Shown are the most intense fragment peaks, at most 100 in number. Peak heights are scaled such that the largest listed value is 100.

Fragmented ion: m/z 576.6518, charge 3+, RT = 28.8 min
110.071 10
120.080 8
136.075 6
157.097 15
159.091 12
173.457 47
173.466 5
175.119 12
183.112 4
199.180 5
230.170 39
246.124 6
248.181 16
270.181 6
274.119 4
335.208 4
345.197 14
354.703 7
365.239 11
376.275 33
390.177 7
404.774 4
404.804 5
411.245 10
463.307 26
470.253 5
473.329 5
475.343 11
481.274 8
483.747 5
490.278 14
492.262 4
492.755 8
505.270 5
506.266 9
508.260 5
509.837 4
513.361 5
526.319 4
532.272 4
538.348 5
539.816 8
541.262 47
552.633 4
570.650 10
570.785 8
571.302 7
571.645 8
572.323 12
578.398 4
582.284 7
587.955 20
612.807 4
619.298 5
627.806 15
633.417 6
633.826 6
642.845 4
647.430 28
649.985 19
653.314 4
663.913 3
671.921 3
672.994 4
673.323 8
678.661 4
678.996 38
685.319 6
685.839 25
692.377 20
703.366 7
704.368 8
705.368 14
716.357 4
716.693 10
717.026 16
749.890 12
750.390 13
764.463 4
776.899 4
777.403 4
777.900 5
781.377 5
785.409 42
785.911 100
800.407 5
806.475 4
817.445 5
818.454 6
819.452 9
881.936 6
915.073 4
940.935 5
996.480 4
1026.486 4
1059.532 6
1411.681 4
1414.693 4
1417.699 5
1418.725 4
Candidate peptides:
- (tmt)-DVQMLQDAISK(tmt) + a sodium ion in place of a proton (+21.982 Da) (site open) | toss-up, 40%
- anything else | toss-up, 60%
Neutral mass: 1726.934 Da
Peak labels: 230.170 is whole tag, 345.197 is b1, 376.275 is y1, 463.307 is y2, 570.650 is p-H2O^3, 572.323 is b3, 642.845 is y9^2, 647.430 is y4, 692.377 is y10^2, 703.366 is b4

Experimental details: The sample originates from Homo sapiens. Recorded for this sample: material: sperm from semen; clinical group: normal. The sample was digested using trypsin. Acquired on Orbitrap Fusion with HCD.